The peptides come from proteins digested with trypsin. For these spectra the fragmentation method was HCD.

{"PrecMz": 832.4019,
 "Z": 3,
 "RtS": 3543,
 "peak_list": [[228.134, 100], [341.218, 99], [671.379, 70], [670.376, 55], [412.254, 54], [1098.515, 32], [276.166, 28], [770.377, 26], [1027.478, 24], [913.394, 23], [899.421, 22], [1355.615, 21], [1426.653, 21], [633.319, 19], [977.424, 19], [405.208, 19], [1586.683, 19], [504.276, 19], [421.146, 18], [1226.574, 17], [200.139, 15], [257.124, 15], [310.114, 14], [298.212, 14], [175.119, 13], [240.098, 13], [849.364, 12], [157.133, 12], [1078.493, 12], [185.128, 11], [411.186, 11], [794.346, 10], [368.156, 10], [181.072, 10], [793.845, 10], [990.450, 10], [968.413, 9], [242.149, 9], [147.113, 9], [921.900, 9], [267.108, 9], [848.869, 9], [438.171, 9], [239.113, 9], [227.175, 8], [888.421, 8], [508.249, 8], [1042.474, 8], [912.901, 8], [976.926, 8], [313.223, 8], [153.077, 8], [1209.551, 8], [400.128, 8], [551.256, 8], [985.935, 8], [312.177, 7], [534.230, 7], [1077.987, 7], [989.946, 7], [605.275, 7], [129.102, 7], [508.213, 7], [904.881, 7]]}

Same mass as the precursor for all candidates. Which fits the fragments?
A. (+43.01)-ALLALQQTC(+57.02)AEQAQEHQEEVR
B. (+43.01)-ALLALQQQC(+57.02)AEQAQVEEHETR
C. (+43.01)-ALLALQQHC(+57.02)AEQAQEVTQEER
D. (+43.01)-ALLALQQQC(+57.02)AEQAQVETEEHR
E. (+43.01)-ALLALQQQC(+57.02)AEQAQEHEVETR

(E)
Matching the b and y ions to the spectrum gives 8 for A, 18 for B, 8 for C, 17 for D and 21 for E.

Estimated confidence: 0.99
Matched peaks: 228.134 (b2), 341.218 (b3), 412.254 (b4), 1098.515 (y9), 276.166 (y2), 770.377 (y6), 1027.478 (y8), 913.394 (y15-NH3++), 899.421 (y7), 1355.615 (y11), 1426.653 (y12), 633.319 (y5), 977.424 (y16-NH3++), 405.208 (y3), 1586.683 (y13), 504.276 (y4), 1226.574 (y10), 200.139 (a2), 257.124 (int. QQ), 298.212 (int. LLA), 175.119 (y1), 849.364 (y14-NH3++), 157.133 (int. LA-CO), 1078.493 (y18++ isotope), 185.128 (int. LA), 794.346 (y13++ isotope), 793.845 (y13++), 242.149 (int. LQ), 921.900 (y15++), 267.108 (int. EH), 848.869 (y14-H2O++), 239.113 (int. EH-CO), 227.175 (int. LL), 1042.474 (y17++), 912.901 (y15-H2O++), 976.926 (y16-H2O++), 313.223 (a3), 1209.551 (y10-NH3), 985.935 (y16++), 1077.987 (y18++), 605.275 (y10-NH3++)